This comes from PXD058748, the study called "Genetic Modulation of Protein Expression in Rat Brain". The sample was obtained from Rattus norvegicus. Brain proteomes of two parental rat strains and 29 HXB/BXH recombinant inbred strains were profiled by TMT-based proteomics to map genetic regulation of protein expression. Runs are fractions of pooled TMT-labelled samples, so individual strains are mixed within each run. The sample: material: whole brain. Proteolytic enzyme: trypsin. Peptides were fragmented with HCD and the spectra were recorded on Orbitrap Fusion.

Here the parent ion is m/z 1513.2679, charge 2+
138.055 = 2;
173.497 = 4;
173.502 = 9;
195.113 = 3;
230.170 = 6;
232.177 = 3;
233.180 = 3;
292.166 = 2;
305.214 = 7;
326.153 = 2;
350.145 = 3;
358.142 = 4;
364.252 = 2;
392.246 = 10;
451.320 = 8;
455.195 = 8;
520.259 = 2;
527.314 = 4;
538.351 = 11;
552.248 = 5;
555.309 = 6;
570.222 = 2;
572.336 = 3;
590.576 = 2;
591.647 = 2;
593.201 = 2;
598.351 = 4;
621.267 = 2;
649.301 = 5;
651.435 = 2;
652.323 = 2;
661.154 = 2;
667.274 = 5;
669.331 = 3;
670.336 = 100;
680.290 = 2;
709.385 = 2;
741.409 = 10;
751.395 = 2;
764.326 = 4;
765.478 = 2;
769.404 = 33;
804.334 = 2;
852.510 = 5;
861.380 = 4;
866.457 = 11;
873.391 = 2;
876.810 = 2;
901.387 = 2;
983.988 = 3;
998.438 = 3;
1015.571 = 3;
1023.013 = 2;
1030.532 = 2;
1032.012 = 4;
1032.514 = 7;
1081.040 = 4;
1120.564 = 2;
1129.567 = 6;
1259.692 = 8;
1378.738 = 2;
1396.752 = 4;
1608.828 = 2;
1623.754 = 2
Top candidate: [+304.2071]-SYDVPPPPMEPDHPFYSNISK[+304.2071]
Estimated confidence: almost certain
Chemical formula: C127[13C]14H207N27[15N]4O40S | Theoretical neutral mass: 3024.5188 Da | Precursor mass error: +0.8 ppm | Matched intensity: 77% | Backbone bonds with an ion: 15 of 20 | Protein: Phosphoglycerate mutase 1 (Pgam1, P25113) | Location: 118-138 | Measured neutral mass: 3024.521 Da | Order taken from the database: P7-E10, P11-D12, P14-F15
Fragment annotation:
138.055 = 2 [?];
173.497 = 4 [?];
173.502 = 9 [?];
195.113 = 3 [internal PP];
230.170 = 6 [?];
232.177 = 3 [?];
233.180 = 3 [?];
292.166 = 2 [internal PPP];
305.214 = 7 [whole tag];
326.153 = 2 [internal PPM];
350.145 = 3 [internal PDH];
358.142 = 4 [internal PME];
364.252 = 2 [a1];
392.246 = 10 [b1];
451.320 = 8 [y1];
455.195 = 8 [internal PPME];
520.259 = 2 [internal PPPPM];
527.314 = 4 [a2];
538.351 = 11 [y2];
552.248 = 5 [internal PPPME];
555.309 = 6 [b2];
570.222 = 2 [internal PMEPD];
572.336 = 3 [?];
590.576 = 2 [?];
591.647 = 2 [?];
593.201 = 2 [?];
598.351 = 4 [?];
621.267 = 2 [?];
649.301 = 5 [internal PPPPME];
651.435 = 2 [y3];
652.323 = 2 [b3-H2O];
661.154 = 2 [?];
667.274 = 5 [internal PPMEPD];
669.331 = 3 [?];
670.336 = 100 [b3];
680.290 = 2 [?];
709.385 = 2 [?];
741.409 = 10 [a4];
751.395 = 2 [b4-H2O];
764.326 = 4 [?];
765.478 = 2 [y4];
769.404 = 33 [b4];
804.334 = 2 [?];
852.510 = 5 [y5];
861.380 = 4 [?];
866.457 = 11 [b5];
873.391 = 2 [?];
876.810 = 2 [?];
901.387 = 2 [?];
983.988 = 3 [?];
998.438 = 3 [?];
1015.571 = 3 [y6];
1023.013 = 2 [y15-H2O^2];
1030.532 = 2 [?];
1032.012 = 4 [y15^2];
1032.514 = 7 [y15^2 13C];
1081.040 = 4 [?];
1120.564 = 2 [?];
1129.567 = 6 [?];
1259.692 = 8 [y8];
1378.738 = 2 [y9-H2O];
1396.752 = 4 [y9];
1608.828 = 2 [y11];
1623.754 = 2 [?]